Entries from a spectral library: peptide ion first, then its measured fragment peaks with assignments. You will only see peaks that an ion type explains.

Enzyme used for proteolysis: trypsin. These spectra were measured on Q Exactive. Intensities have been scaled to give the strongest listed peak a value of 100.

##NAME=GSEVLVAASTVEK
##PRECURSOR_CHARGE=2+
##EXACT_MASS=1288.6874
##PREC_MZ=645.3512
102.055 [25.0] "Imm-E"
127.050 [21.0] "b2-H2O"
129.102 [11.0] "y1-H2O"
145.061 [19.0] "b2"
147.113 [16.0] "y1"
185.165 [12.0] "internal-VL-CO"
201.124 [12.0] "internal-TV"
213.159 [14.0] "internal-VL"
229.120 [10.0] "internal-EV"
256.092 [75.0] "b3-H2O"
258.145 [9.0] "y2-H2O"
274.103 [71.0] "b3"
276.155 [13.0] "y2"
345.176 [19.0] "a4"
355.162 [11.0] "b4-H2O"
373.171 [47.0] "b4"
375.223 [11.0] "y3"
458.264 [14.0] "y4-H2O"
468.244 [12.0] "b5-H2O"
486.256 [22.0] "b5"
563.302 [21.0] "y5"
634.341 [33.0] "y6"
705.377 [96.0] "y7"
804.445 [100.0] "y8"
917.528 [79.0] "y9"
1016.600 [18.0] "y10"
Estimated confidence: 0.99